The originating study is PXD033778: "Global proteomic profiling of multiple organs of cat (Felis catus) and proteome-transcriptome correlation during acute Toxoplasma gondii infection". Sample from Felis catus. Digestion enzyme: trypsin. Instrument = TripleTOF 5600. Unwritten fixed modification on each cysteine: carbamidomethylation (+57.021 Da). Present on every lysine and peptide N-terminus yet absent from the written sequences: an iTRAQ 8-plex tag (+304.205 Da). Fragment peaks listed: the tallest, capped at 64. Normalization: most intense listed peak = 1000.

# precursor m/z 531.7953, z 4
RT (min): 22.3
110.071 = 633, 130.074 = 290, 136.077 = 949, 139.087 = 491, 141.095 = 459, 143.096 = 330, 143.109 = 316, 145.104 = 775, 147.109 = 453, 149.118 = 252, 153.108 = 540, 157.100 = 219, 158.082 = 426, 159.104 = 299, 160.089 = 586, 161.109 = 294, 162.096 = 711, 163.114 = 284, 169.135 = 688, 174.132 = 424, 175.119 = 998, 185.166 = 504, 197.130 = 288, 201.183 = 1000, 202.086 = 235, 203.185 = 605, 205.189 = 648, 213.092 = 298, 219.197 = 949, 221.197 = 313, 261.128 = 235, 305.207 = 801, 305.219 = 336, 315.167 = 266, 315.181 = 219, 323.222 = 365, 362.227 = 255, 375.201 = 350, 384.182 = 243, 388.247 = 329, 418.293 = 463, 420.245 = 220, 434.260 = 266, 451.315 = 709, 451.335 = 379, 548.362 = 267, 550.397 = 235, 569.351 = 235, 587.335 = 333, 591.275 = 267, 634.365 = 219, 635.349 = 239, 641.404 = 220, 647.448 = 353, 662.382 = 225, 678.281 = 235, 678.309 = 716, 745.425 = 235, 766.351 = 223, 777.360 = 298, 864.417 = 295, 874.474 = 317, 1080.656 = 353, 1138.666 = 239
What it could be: {"LDKDGIPVSSEAER": "high, 90%"}
Monoisotopic mass: 2123.1684 Da; Precursor mass error: -7.7 ppm; Cleavages seen: 6 of 13; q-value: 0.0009; Taxon: Felis catus; Precursor neutral mass: 2123.152 Da
Ions assigned:
175.12 y1
375.20 y3
591.28 y5
678.31 y6
418.29 b1
1080.66 b4